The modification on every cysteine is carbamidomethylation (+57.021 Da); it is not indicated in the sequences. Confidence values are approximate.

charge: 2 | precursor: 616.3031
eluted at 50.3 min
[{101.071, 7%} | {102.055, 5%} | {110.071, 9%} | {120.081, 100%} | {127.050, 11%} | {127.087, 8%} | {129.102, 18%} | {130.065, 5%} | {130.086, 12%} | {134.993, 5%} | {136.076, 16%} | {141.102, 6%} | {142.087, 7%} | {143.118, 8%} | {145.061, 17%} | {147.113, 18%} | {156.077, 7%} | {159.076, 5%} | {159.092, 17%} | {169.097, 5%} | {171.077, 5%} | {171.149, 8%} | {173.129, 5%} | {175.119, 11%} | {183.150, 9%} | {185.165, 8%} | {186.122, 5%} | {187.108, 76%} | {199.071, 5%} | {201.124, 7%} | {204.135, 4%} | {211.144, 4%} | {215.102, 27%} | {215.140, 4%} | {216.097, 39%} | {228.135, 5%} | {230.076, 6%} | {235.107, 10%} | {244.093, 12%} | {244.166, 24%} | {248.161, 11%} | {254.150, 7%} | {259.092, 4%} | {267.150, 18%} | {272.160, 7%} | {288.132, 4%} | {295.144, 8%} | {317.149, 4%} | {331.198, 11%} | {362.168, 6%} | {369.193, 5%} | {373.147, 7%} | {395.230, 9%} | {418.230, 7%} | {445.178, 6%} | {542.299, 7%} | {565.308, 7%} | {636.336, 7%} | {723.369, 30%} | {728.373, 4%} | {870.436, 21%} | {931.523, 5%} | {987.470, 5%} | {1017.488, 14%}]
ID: DVFFSAFSSPK - 0.99
Mods: none | Formula: C59H82N12O17 | Theoretical neutral mass: 1230.5921 Da | Mass error: -0.4 ppm | Share of listed intensity explained: 52% | Bond coverage: 8 of 10 | Measured neutral mass: 1230.592 Da | Residues the ladder does not order: D1-V2, A6-F7
Interpreted peaks:
y1+ +K: 147.113
y2+ +P: 244.166
y3+ +S: 331.198
y4+ +S: 418.230
y6+ +AF: 636.336
y7+ +S: 723.369
y8+ +F: 870.436
b2+ +DV: 215.102
b3+ +F: 362.168
y1-H2O+: 129.102
y1-NH3+: 130.086
a2+: 187.108
int. SA: 159.076
int. FS: 235.107
int. FF-CO: 267.150
int. FF: 295.144
immonium F: 120.081

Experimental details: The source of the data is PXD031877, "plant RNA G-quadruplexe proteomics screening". Organism(s): Arabidopsis thaliana. Proteomics screen to find RNA G-quadruplex (rG4) binding proteins in Arabidopsis thaliana. Biotinylated rG4 bait or single-stranded RNA (for comparison) was used to pull down proteins from seedling lysate, with two biological repeats per bait. Recorded for this sample: material: 7-day-old seedling lysate. Cleaved with trypsin. The instrument used was Q Exactive HF-X.